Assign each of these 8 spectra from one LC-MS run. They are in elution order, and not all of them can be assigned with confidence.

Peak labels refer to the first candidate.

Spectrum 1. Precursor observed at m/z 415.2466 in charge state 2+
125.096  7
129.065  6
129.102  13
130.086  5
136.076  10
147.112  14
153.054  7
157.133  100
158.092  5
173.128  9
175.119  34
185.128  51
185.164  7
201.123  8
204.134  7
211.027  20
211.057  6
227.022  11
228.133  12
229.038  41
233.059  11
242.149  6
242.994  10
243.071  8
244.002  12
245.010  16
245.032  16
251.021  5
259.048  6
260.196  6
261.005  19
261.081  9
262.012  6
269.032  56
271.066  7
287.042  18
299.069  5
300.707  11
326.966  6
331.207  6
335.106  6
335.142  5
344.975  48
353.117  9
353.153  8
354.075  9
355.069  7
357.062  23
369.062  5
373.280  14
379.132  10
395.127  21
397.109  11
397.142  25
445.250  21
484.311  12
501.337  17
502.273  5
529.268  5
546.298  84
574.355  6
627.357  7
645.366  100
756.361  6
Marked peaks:
  175.119 y(1)
  331.207 y(3)
  445.250 y(4)
  546.298 y(5)
  645.366 y(6)
  185.128 b(2)
  158.092 y(1)-NH3
  529.268 y(5)-NH3
  627.357 y(6)-H2O
  157.133 a(2)
Proposed peptides:
#1 ALVTNGVR (0.99)
Chemical formula: C35H64N12O11 | Calculated mass: 828.4818 Da | Cleavages seen: 5 of 7

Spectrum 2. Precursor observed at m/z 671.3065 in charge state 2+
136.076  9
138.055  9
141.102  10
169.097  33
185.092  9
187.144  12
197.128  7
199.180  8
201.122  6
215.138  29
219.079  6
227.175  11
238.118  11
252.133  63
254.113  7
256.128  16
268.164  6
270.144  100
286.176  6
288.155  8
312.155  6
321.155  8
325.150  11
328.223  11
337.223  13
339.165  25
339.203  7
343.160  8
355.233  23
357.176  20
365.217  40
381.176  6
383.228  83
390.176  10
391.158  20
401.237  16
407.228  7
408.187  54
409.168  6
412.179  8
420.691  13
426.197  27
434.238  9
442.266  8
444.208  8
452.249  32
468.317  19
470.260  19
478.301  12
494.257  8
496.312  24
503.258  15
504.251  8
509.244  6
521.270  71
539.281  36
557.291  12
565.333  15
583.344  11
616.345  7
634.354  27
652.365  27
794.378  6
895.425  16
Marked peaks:
  509.244 y(4)
  794.378 y(7)
  895.425 y(8)
  219.079 b(2)
  321.155 y(2)-NH3
  136.076 immonium Y
Proposed peptides:
#1 AM[Oxidation]EVTGLDGNYR (0.50)

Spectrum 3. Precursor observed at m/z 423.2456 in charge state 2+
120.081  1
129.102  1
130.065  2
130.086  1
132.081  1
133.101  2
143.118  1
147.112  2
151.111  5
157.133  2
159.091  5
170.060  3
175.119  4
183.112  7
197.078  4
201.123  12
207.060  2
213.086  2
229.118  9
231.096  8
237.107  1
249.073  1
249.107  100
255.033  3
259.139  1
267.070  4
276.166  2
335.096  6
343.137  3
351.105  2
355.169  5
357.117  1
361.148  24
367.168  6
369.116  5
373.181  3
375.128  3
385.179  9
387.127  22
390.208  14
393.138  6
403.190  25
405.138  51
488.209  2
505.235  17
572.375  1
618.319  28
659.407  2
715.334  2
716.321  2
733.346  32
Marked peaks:
  147.112 y(1)
  572.375 y(5)
  659.407 y(6)
  129.102 y(1)-H2O
  130.086 y(1)-NH3
  159.091 immonium W
Proposed peptides:
#1 WSALQLK (0.60)

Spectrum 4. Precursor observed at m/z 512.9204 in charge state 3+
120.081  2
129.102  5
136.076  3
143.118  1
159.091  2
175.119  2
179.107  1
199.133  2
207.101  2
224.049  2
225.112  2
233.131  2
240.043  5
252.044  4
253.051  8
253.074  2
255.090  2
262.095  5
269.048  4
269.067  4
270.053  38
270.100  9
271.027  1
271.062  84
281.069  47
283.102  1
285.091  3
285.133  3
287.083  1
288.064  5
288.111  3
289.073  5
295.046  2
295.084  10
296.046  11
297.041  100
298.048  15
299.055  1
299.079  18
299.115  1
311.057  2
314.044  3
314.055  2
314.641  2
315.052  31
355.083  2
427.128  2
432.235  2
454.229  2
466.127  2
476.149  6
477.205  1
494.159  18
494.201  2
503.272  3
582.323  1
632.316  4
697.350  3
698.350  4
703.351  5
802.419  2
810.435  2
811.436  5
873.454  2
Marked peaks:
  175.119 y(1)
  432.235 y(3)
  503.272 y(4)
  632.316 y(5)
  703.351 y(6)
  802.419 y(7)
  873.454 y(8)
  233.131 a(2)
  159.091 immonium W
Proposed peptides:
#1 M[Oxidation]LSNTTAVAEAWAR (0.80)

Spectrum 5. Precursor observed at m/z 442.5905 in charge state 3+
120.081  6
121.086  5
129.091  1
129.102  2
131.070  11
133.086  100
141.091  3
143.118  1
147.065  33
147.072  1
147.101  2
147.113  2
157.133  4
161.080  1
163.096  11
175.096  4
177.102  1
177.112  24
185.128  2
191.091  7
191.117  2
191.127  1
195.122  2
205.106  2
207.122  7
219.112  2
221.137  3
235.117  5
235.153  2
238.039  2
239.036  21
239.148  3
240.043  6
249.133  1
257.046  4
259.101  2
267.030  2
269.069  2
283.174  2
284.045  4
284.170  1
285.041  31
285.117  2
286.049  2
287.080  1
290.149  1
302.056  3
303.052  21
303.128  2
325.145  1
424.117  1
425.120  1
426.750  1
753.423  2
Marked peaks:
  147.113 y(1)
  284.170 y(2)
  753.423 y(6)
  426.750 y(7)++
  185.128 b(2)
  129.102 y(1)-H2O
  157.133 a(2)
  120.081 immonium F
Proposed peptides:
#1 ALFAAVVEQIHK (0.55)

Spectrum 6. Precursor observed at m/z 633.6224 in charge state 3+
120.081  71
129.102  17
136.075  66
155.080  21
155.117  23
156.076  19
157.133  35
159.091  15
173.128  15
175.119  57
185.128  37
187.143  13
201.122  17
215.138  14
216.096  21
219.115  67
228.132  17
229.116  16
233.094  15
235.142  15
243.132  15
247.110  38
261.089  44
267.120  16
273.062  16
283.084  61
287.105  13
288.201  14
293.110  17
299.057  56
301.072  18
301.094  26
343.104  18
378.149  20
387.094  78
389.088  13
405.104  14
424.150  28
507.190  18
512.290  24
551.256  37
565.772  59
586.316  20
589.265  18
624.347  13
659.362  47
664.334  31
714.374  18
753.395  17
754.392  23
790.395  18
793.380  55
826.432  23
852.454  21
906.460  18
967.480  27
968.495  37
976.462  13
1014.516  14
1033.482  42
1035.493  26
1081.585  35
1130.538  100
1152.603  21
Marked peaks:
  175.119 y(1)
  288.201 y(2)
  512.290 y(4)
  659.362 y(5)
  790.395 y(6)
  976.462 y(8)
  1033.482 y(9)
  1130.538 y(10)
  565.772 y(10)++
  247.110 b(2)
  378.149 b(3)
  507.190 b(4)
  219.115 a(2)
  424.150 internal MEY
  120.081 immonium F
  136.075 immonium Y
Proposed peptides:
#1 M[Oxidation]VMEYVPGGEMFSHLR (0.95)
Chemical formula: C83H127N21O24S3 | Calculated mass: 1897.8525 Da | Cleavages seen: 11 of 15

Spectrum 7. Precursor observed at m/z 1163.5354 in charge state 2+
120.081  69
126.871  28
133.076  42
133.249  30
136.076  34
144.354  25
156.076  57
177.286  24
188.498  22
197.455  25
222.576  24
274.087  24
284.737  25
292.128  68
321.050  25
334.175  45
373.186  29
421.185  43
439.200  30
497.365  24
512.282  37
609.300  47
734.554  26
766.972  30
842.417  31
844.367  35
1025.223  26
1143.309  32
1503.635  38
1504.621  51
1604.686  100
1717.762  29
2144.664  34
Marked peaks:
  156.076 y(1)
  512.282 y(5)
  842.417 y(8)
  1503.635 y(14)
  1604.686 y(15)
  1717.762 y(16)
  292.128 b(3)
  439.200 b(4)
  609.300 b(6)
  421.185 b(4)-H2O
  334.175 internal SFV
  120.081 immonium F
Proposed peptides:
#1 GFSFVAITSDDESQAMQTVGVH (0.90)
Chemical formula: C100H152N26O36S | Calculated mass: 2325.0583 Da | Cleavages seen: 8 of 21

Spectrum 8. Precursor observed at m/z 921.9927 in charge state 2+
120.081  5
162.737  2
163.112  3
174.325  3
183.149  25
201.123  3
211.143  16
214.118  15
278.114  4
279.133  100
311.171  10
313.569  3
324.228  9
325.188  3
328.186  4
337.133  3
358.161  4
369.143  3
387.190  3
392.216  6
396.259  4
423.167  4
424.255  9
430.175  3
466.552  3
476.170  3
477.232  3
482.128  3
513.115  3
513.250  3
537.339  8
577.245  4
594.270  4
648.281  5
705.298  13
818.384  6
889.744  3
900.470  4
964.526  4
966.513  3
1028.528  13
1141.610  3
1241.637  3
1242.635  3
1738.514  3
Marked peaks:
  279.133 y(2)
  392.216 y(3)
  214.118 b(2)
  311.171 b(3)
  424.255 b(4)
  537.339 b(5)
  966.513 b(9)
  1241.637 b(11)
  396.259 a(4)
  183.149 internal PI-CO
  211.143 internal PI
  324.228 internal PIL
  325.188 internal NPI
  423.167 internal QM[Oxidation]F
  430.175 internal GPQM[Oxidation]
  648.281 internal PQM[Oxidation]FQ
  120.081 immonium F
  1242.635 b(11) isotope
Proposed peptides:
#1 VNPILGPQM[Oxidation]FQPILPY (0.99)
Chemical formula: C88H135N19O22S | Calculated mass: 1841.9750 Da | Cleavages seen: 8 of 15

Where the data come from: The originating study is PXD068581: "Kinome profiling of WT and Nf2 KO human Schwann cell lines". This one is from Homo sapiens. Sample details: strain: hTERT ipn02.3 2lambda Schwann cell line; material: cultured Schwann cells; genotype: NF2 knockout; clone: NF2 knockout clone 3; medium: DMEM with 10% fetal bovine serum; extract: multiplexed kinase inhibitor bead (MIB) enrichment. Protein cleavage by trypsin. Spectra from Q Exactive HF, fragmentation method HCD.